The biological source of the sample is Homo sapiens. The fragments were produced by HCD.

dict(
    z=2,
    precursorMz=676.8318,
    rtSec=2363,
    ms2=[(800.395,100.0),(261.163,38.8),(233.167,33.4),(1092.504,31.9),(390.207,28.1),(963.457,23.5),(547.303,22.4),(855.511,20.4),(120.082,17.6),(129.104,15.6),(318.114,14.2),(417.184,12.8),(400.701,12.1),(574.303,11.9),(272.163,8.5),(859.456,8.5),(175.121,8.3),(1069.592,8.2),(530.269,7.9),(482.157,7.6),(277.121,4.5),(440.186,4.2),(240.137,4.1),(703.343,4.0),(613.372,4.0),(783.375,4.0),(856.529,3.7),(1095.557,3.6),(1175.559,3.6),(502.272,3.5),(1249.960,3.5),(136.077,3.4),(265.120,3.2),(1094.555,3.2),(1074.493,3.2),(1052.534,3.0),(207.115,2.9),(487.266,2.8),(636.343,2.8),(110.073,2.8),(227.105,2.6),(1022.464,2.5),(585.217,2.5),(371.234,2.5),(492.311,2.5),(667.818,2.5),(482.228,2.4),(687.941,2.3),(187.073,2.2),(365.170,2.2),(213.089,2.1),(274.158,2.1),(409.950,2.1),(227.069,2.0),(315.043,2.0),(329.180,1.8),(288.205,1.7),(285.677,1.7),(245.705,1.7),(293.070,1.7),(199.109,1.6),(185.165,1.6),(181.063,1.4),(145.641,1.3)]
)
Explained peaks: 120.082 is imm. F; 136.077 is imm. Y; 175.121 is y1; 199.109 is internal-PE-CO; 227.105 is internal-PE; 233.167 is a2; 261.163 is b2; 277.121 is internal-FE; 390.207 is b3; 400.701 is y8^2; 440.186 is internal-FEY; 482.228 is y9^2; 487.266 is y5; 574.303 is y6; 667.818 is p-H2O^2; 703.343 is y7; 783.375 is y8-NH3; 800.395 is y8; 963.457 is y9; 1074.493 is y10-H2O; 1092.504 is y10
Peptide candidates: {"LFEYPESSGPAR": 0.99}
Theoretical neutral mass: 1351.6408 Da | Cleavages seen: 7 of 11 | Order not fixed by the main ion series: L1-F2, S8-A11